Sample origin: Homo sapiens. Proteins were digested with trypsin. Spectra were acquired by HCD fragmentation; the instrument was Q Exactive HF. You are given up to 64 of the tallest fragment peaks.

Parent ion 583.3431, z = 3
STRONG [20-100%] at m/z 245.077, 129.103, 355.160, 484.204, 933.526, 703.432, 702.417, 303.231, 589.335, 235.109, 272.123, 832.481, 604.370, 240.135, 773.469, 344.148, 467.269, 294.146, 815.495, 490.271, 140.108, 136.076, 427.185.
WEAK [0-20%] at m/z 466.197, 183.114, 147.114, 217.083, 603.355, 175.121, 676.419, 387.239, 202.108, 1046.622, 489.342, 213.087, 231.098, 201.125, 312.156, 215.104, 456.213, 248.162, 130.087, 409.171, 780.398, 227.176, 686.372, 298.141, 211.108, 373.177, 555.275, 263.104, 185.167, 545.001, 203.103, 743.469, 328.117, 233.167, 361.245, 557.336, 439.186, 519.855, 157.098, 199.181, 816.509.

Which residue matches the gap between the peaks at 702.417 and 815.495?
Gap of 113.078 observed, consistent with residue mass 113.084 for leucine or isoleucine (L/I).

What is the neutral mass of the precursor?
1747.007 Da [(m/z − 1.00728) × 3].

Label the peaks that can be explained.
{"y1-H2O": 129.10, "y1-NH3": 130.09, "y1": 147.11, "a2": 235.11, "y2": 248.16, "b2": 263.10, "int EVD": 344.15, "y3": 361.25, "y8++": 467.27, "y4": 489.34, "b4": 490.27, "y14+++": 545.00, "b5": 589.34, "y5": 604.37, "b6": 702.42, "y6": 703.43, "y13++": 743.47, "b7": 815.50, "y7": 832.48, "y8": 933.53, "y9": 1046.62}

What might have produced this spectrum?
DFKVVLLTEVDKLTK
Probability: 0.99